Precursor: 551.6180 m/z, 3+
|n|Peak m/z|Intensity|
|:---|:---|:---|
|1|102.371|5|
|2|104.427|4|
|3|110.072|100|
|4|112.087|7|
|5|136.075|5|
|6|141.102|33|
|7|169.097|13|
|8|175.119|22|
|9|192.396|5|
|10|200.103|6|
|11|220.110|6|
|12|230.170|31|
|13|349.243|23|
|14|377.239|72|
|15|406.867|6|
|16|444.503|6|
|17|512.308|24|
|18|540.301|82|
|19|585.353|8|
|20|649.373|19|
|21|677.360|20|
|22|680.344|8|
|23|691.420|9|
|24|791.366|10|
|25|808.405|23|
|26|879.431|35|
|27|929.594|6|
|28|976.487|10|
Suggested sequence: [TMT6plex]-FYHPAQEYNVR (confident, 99%)
Modifications: a TMT 6/10/11-plex tag on the N-terminus | Monoisotopic mass: 1651.8310 Da | Mass error: +0.7 ppm | Share of listed intensity explained: 91% | Backbone bonds with an ion: 7 of 10 | Source protein: Casein kinase II subunit alpha' (CSNK2A2, P19784) | Residues: 182-192 | Taxon: Homo sapiens | Precursor neutral mass: 1651.832 Da | Specificity: one end was not made by the enzyme | Order taken from the database: E7-V10
Fragment assignments: 110.07 Imm-H, 112.09 Imm-R-NH3, 136.08 Imm-Y, 141.10 internal PA-CO, 169.10 internal PA, 175.12 y1, 200.10 internal AQ, 230.17 whole tag, 349.24 a1, 377.24 b1, 512.31 a2, 540.30 b2, 649.37 a3, 677.36 b3, 680.34 y5, 791.37 y6-NH3, 808.41 y6, 879.43 y7, 976.49 y8

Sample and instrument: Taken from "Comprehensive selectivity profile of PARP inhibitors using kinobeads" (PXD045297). Organism(s): Homo sapiens. Conditions of this sample: material: lysate mix of HEK293, K-562, HepG2 cells and placenta; method: kinobeads pull-down, TMT labelled. Digestion: trypsin.